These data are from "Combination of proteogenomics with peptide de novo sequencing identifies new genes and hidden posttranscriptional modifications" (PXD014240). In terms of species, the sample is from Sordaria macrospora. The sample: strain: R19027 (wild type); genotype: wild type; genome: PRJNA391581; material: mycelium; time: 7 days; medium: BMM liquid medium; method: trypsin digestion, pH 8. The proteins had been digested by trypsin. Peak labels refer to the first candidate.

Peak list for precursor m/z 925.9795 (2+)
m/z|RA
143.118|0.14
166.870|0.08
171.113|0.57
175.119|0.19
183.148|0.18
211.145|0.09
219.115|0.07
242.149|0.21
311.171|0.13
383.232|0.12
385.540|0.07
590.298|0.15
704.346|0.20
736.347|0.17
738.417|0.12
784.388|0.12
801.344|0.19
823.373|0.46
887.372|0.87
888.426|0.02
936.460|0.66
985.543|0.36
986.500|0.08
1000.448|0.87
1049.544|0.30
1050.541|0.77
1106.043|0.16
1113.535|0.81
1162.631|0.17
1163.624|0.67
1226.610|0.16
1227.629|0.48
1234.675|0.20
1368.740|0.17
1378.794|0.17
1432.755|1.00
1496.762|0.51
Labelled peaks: y1 +R (175.119), y7 (887.372), y8 +L (1000.448), y9 +L (1113.535), y10 +L (1226.610), b2 +GL (171.113), b3 +A (242.149), b8 (738.417), y6-CH4SO (736.347), y7-CH4SO (823.373), y8-CH4SO (936.460), y9-CH4SO (1049.544), y10-CH4SO (1162.631), a2 (143.118)
Likeliest peptide: GLANPTALLLSSM(ox)MM(ox)LR - 0.30; or GLANPTALLLSSM(ox)M(ox)MLR - 0.30; or GLANPTALLLSSMM(ox)M(ox)LR - 0.25
Taxon: Sordaria macrospora